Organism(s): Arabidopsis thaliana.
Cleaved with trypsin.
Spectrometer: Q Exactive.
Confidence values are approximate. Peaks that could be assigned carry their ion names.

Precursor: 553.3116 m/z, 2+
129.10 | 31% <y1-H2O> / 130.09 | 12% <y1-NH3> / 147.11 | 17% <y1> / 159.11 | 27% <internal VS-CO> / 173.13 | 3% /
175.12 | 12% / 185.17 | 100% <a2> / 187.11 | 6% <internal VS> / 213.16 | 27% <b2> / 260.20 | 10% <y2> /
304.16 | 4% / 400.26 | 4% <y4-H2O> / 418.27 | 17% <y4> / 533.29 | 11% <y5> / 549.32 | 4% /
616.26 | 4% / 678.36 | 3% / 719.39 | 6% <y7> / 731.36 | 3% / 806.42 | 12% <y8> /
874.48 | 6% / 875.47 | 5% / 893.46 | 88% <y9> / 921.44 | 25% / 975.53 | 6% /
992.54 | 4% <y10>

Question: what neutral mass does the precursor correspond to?
1104.609 Da, obtained as 2 × (m/z − 1.00728).

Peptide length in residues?
Residues: 11.

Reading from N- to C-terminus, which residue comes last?
Residue: lysine (K).

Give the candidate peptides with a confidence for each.
LVSSSVDGTIK
Est. probability: 99%

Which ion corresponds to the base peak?
The peak at m/z 185.17 is the ion a2, which here means the first 2 residues (LV), charge 1+, minus CO.